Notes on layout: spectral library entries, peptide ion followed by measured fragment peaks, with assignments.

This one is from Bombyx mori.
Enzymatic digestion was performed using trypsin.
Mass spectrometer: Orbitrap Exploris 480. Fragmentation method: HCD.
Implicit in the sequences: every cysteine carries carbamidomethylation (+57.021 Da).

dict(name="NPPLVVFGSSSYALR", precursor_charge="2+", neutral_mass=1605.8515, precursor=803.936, mz_array=[155.0885,157.1339,158.0927,159.0922,159.1128,167.0812,169.0977,169.1345,171.1498,175.1195,183.1498,184.1087,185.1649,195.0760,197.1283,199.1452,199.1809,201.1241,211.1447,212.1037,213.1602,226.1194,229.0823,235.1097,250.1197,261.1576,263.1032,272.1763,275.2087,288.1197,288.2037,291.1469,292.1302,296.1599,298.1039,300.1717,308.1980,309.1572,310.2133,316.1143,358.1695,359.2411,363.2054,369.1763,375.2014,377.2177,379.2740,388.1857,388.2922,394.2455,397.1735,405.2146,407.2673,409.2835,415.1833,422.2422,462.2770,473.2781,486.2299,487.2484,504.2842,506.3390,521.3145,522.3040,561.2764,586.3251,603.3589,609.3379,620.3784,642.3561,690.3160,696.3691,698.3886,739.4612,746.9140,783.4039,785.3907,786.3985,794.3959,795.4178,840.4233,879.5220,945.5670,946.5762,970.4716,987.4929,1016.5272,1076.5717,1077.6129,1083.5566,1086.5618,1129.5989,1174.6238,1185.6289,1190.6497,1191.6521,1256.6002,1298.7141,1373.7004,1395.7703], intensity_array=[4,3,4,10,3,6,5,5,5,32,24,44,7,5,3,7,4,6,31,20,5,4,8,6,15,7,9,4,6,6,6,7,21,4,21,7,10,18,22,14,5,3,11,4,9,4,6,4,3,3,12,17,15,5,6,16,7,6,3,5,12,8,10,4,7,3,6,4,5,4,4,9,5,6,56,12,6,11,3,6,55,3,7,8,4,94,3,3,6,5,100,4,3,48,6,15,3,24,4,94], annotation=["","","y1-NH3","","","","","","internal-VV-CO","y1","internal-PL-CO","a2","internal-LV-CO","b2-NH3","","internal-VV","","","internal-PL","b2","internal-LV","","","internal-YA","","","","","","","y2","b3-H2O","b3-NH3","","","","internal-PPL","b3","internal-PLV","","","y3","","","","","","","","a4","","b4-NH3","internal-PPLV","internal-PLVV","","b4","","","","","b5-NH3","internal-PPLVV","b5","y4","","","","y5","b6","","","y6","y13^2","","y14^2","y7","","","","prec-NH3^2","y8","","","","y9-NH3","y9","","","","","y10","","","y11","","","","y12","","y13"])
P(correct): 0.99